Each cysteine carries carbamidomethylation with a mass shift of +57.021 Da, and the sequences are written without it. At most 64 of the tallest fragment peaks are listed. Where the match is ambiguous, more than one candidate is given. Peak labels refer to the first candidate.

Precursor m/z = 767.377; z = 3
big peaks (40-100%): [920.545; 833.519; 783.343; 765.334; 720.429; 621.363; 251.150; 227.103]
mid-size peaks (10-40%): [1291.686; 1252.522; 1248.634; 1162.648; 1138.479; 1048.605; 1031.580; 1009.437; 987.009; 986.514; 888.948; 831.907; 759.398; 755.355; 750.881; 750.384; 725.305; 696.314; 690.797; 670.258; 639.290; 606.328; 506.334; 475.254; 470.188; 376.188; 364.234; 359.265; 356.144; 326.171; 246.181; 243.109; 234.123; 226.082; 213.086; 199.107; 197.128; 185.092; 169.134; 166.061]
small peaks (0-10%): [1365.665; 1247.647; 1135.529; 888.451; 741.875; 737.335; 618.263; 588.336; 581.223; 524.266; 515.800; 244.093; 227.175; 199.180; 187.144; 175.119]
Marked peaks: 185.092: internal SP; 199.107: internal PE-28; 226.082: internal EN-18; 227.103: internal PE; 243.109: internal NQ; 244.093: internal EN; 246.181: y2; 251.150: b2; 356.144: internal PEE; 359.265: y3; 364.234: b3; 376.188: internal DFL; 470.188: internal PEEN; 475.254: internal LVDF; 506.334: y4; 515.800: y9-18^2; 524.266: b4; 621.363: y5; 639.290: b5; 690.797: b12^2; 696.314: b6; 720.429: y6; 725.305: b13-18^2; 750.384: y13-18^2; 750.881: y13-17^2; 755.355: a7; 759.398: y13^2; 765.334: b7-18; 783.343: b7; 833.519: y7; 920.545: y8; 1009.437: b9; 1031.580: y9-17; 1048.605: y9; 1138.479: b10; 1162.648: y10; 1252.522: b11; 1291.686: y11
Ranking:
1. IHICDGSPEENQSLVDFLVK | very high, 99%
Modified residues: only the fixed ones
Theoretical neutral mass: 2299.1154 Da
Backbone bonds with an ion: 16 of 19
From protein: phosphoenolpyruvate carboxykinase (GTP) (NEMVEDRAFT_v1g103590, A7S418)
Protein positions: 36-55
Organism: Nematostella vectensis
Precursor neutral mass: 2299.109 Da

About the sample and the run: The sample analysed here came from Nematostella vectensis. The protein sample was treated with trypsin for digestion. Fragment spectra were generated by HCD and measured on Q Exactive.